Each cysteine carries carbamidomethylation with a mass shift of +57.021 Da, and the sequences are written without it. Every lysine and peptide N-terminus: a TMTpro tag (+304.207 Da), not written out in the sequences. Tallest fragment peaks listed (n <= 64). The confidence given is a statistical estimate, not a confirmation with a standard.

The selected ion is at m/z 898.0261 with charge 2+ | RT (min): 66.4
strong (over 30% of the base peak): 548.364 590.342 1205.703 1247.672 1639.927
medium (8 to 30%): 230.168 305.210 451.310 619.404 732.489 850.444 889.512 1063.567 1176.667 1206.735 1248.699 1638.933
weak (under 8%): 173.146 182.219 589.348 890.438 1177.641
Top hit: GLDPYNVLAPK (prob. 0.90)
Molecular formula: C71[13C]14H137N15[15N]4O22
Monoisotopic mass: 1794.0537 Da
Matched intensity: 74%
From protein: Cytochrome c oxidase subunit 5B, mitochondrial (COX5B, P10606)
Organism: Homo sapiens
Neutral mass: 1794.038 Da
Order not shown by the fragments: G1-D3, P4-Y5, N6-V7
Assignments: 305.210 (tag ion), 451.310 (y1), 548.364 (y2), 590.342 (b3), 619.404 (y3), 732.489 (y4), 850.444 (b5), 889.512 (p-NH3(2+)), 1063.567 (b7), 1176.667 (b8), 1205.703 (y8), 1247.672 (b9)

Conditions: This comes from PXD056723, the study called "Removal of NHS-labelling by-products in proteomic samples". The study's record names Homo sapiens and Bos taurus. Recorded for this sample: strain: Expi293; material: cell line tryptic peptides; treatment: Tris quench. The sample was digested using trypsin. The fragmentation method was HCD, and the measurements were made on Orbitrap Ascend.